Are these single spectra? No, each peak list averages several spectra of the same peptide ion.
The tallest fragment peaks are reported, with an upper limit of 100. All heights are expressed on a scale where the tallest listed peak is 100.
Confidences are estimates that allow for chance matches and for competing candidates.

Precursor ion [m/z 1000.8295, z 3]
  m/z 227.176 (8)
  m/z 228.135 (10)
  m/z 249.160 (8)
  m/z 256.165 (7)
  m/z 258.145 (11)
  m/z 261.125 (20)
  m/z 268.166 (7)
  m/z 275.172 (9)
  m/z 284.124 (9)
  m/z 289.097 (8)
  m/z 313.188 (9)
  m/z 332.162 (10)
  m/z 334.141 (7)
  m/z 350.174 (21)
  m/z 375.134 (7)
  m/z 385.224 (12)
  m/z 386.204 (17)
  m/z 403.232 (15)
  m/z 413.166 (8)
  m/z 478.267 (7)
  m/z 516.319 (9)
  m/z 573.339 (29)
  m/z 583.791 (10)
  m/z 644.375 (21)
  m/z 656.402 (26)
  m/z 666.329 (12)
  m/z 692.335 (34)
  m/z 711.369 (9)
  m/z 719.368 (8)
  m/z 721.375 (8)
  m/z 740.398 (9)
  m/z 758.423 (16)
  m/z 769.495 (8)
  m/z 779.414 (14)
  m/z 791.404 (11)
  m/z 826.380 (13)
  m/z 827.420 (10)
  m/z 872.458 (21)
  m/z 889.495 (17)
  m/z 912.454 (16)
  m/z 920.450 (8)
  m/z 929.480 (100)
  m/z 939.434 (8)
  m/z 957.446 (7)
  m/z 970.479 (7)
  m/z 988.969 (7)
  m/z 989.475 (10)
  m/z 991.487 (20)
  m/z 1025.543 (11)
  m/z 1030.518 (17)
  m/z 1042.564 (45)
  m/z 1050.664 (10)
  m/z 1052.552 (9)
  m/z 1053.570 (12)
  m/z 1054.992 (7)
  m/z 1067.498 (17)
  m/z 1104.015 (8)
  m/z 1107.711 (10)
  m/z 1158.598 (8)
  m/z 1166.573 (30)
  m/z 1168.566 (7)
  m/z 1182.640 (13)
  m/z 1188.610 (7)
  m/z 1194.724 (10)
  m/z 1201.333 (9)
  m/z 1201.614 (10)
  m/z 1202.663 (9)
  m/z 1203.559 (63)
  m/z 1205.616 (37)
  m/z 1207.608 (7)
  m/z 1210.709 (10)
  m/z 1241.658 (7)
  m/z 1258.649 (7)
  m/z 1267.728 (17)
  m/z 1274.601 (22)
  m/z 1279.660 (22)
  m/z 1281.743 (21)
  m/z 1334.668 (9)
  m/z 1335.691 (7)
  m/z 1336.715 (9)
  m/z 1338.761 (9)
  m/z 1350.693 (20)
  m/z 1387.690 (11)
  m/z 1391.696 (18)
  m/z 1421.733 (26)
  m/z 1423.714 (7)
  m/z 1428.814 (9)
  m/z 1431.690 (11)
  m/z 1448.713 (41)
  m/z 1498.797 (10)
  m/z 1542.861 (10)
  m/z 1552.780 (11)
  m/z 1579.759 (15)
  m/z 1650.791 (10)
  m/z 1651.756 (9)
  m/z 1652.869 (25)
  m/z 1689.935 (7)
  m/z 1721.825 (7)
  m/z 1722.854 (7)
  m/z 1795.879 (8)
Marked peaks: 275.172 [y2+ +QK]; 403.232 [y3+ +Q]; 516.319 [y4+ +L]; 573.339 [y5+ +G]; 644.375 [y6+ +A]; 758.423 [y7+ +N]; 872.458 [y8+ +N]; 929.480 [y9+ +G]; 1042.564 [y10+ +L]; 1205.616 [y11+ +Y]; 1334.668 [y12+ +E]; 1391.696 [y13+ +G]; 1448.713 [y14+ +G]; 1579.759 [y15+ +M]; 1650.791 [y16+ +A]; 1721.825 [y17+ +A]; 478.267 [b4+]; 666.329 [b6+ +GM]; 779.414 [b7+ +L]; 939.434 [b8+ +C(+57.02)]; 1067.498 [b9+ +Q]; 1166.573 [b10+ +V]; 583.791 [b10++]; 1279.660 [b11+ +L]; 1350.693 [b12+ +A]; 1421.733 [b13+ +A]; 711.369 [b13++]; 1552.780 [b14+ +M]; 1795.879 [b17+ +GGE]; 258.145 [y2-NH3+]; 385.224 [y3-H2O+]; 386.204 [y3-NH3+]; 912.454 [y9-NH3+]; 1025.543 [y10-NH3+]; 1188.610 [y11-NH3+]; 1431.690 [y14-NH3+]; 228.135 [internal QV]; 256.165 [internal LAA]; 289.097 [internal C(+57.02)Q]; 332.162 [internal YSV-H2O]; 350.174 [internal YSV]; 375.134 [internal MGGE]; 1335.691 [y12+ isotope]; 1336.715 [y12+ 2nd isotope]; 1722.854 [y17+ isotope]
Assignment: KYSVGMLC(+57.02)QVLAAMGGEYLGNNAGLQQK
Confidence in the match: 99%
Close rivals: -
Formula: C129H210N36O40S3
Calculated mass: 2999.4667 Da
Bond coverage: 22 of 27
Protein match: Uncharacterized protein YffS (yffS, P76550)
Stretches of unproven order: K1-V4, G5-M6, Q27-K28

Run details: The sample was prepared from Escherichia coli. Fragmentation technique: HCD.